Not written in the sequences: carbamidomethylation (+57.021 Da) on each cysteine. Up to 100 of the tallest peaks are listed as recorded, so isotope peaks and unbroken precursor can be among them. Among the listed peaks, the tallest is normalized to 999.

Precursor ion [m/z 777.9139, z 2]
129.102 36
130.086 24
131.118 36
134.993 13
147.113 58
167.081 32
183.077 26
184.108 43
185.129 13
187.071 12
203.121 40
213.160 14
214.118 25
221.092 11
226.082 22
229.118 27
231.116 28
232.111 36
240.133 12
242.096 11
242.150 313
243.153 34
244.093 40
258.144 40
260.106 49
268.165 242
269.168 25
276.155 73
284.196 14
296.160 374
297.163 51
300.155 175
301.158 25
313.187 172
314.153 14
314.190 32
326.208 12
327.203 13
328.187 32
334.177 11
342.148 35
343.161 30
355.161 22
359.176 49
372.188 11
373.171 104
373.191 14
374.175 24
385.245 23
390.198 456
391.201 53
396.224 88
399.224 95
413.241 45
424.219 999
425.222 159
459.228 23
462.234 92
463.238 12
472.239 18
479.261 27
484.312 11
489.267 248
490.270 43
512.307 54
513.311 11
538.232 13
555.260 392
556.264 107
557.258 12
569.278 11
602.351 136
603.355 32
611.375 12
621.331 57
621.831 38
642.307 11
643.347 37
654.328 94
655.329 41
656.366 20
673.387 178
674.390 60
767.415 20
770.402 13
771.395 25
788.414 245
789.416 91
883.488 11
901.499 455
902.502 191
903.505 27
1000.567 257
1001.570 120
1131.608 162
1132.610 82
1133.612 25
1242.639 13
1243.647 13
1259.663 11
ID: [Gln->pyro-Glu]-QAIQMVLDALVNEK, firm, 99%
Mods: cyclisation to pyroglutamate on the N-terminus
Intensity explained: 93%
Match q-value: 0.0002
Taxon: Roseburia intestinalis
Peak identities:
* 129.102 = y(1)-H2O+
* 130.086 = y(1)-NH3+
* 147.113 = y(1)+
* 183.077 = b(2)+
* 185.129 = int(AI)
* 187.071 = int(DA)
* 203.121 = int(MV-CO)
* 213.160 = int(VL)
* 214.118 = int(VN)
* 226.082 = int(NE-H2O)
* 229.118 = int(LD)
* 231.116 = int(MV)
* 232.111 = int(QM-CO)
* 242.150 = int(IQ)
* 243.153 = int(IQ) 13C
* 244.093 = int(NE)
* 258.144 = y(2)-H2O+
* 260.106 = int(QM)
* 268.165 = a(3)+
* 269.168 = a(3)+ 13C
* 276.155 = y(2)+
* 284.196 = int(ALV)
* 296.160 = b(3)+
* 297.163 = b(3)+ 13C
* 300.155 = int(LDA)
* 301.158 = int(LDA) 13C
* 313.187 = int(AIQ)
* 314.190 = int(AIQ) 13C
* 327.203 = int(LVN)
* 328.187 = int(VLD)
* 343.161 = int(VNE)
* 359.176 = int(QMV)
* 372.188 = y(3)-H2O+
* 373.171 = y(3)-NH3+
* 373.191 = int(IQM)
* 374.175 = y(3)-NH3+ 13C
* 390.198 = y(3)+
* 391.201 = y(3)+ 13C
* 396.224 = a(4)+
* 399.224 = int(VLDA)
* 413.241 = int(LDAL)
* 424.219 = b(4)+
* 425.222 = b(4)+ 13C
* 459.228 = int(MVLD)
* 472.239 = y(4)-NH3+
* 489.267 = y(4)+
* 490.270 = y(4)+ 13C
* 538.232 = b(5)-NH3+
* 555.260 = b(5)+
* 556.264 = b(5)+ 13C
* 602.351 = y(5)+
* 603.355 = y(5)+ 13C
* 621.331 = y(11)-H2O++
* 621.831 = y(11)-H2O++ 13C
* 654.328 = b(6)+
* 655.329 = b(6)+ 13C
* 656.366 = y(6)-NH3+
* 673.387 = y(6)+
* 674.390 = y(6)+ 13C
* 767.415 = b(7)+
* 770.402 = y(7)-H2O+
* 771.395 = y(7)-NH3+
* 788.414 = y(7)+
* 789.416 = y(7)+ 13C
* 883.488 = y(8)-H2O+
* 901.499 = y(8)+
* 902.502 = y(8)+ 13C
* 903.505 = y(8)+ 13C2
* 1000.567 = y(9)+
* 1001.570 = y(9)+ 13C
* 1131.608 = y(10)+
* 1132.610 = y(10)+ 13C
* 1133.612 = y(10)+ 13C2
* 1242.639 = y(11)-NH3+
* 1243.647 = y(11)-NH3+ 13C
* 1259.663 = y(11)+

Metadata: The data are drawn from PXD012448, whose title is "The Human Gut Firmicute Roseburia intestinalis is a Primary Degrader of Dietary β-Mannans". The biological source of the sample is Roseburia intestinalis L1-82. The sample: strain: L1-82; genome: PRJNA30005; medium: YCFA with 0.5% acetylated galactoglucomannan; time: mid-exponential phase. The sample was digested using trypsin. The instrument in this experiment was Q Exactive; ions were fragmented by HCD.